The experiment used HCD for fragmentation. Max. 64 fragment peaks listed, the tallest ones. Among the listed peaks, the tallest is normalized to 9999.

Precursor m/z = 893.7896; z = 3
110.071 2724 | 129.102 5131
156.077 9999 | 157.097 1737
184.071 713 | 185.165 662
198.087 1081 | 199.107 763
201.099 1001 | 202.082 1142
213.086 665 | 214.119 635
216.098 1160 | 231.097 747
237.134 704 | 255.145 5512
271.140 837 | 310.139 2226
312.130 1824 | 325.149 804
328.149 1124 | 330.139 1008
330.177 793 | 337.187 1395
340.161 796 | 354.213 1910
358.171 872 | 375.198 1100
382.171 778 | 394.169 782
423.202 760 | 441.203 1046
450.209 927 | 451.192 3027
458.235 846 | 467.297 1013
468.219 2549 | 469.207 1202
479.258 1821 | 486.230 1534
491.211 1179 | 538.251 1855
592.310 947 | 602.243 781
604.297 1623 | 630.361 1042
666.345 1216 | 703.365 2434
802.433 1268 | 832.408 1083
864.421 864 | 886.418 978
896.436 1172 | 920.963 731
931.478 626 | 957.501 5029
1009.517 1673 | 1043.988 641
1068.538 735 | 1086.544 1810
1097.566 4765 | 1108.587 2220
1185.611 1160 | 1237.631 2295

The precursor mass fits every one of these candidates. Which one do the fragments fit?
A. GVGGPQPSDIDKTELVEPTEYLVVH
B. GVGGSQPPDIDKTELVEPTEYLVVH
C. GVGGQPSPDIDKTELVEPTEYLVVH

Best fit: B
Matches among the b and y ions: 12 for A, 15 for B and 12 for C.

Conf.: almost certain, 99%
Annotated peaks: 110.07: Imm-H, 129.10: a2, 156.08: y1, 157.10: b2, 184.07: int. GGS-H2O, 198.09: int. SQ-H2O, 199.11: int. PT, 202.08: int. GGS, 213.09: int. PD, 214.12: b3, 216.10: int. SQ, 231.10: int. TE, 237.13: y2-H2O, 255.15: y2, 271.14: b4, 310.14: int. PPD, 328.15: int. EPT, 330.14: int. GGSQ, 330.18: a5, 340.16: b5-H2O, 354.21: y3, 358.17: b5, 458.24: a6, 467.30: y4, 468.22: b6-H2O, 469.21: b6-NH3, 479.26: y8²⁺, 486.23: b6, 491.21: int. PTEY, 538.25: int. PPDID, 604.30: int. PTEYL, 630.36: y5, 666.35: int. PPDIDK, 703.37: int. PTEYLV, 957.50: y8, 1068.54: y9-H2O, 1086.54: y9, 1097.57: y19²⁺, 1185.61: y10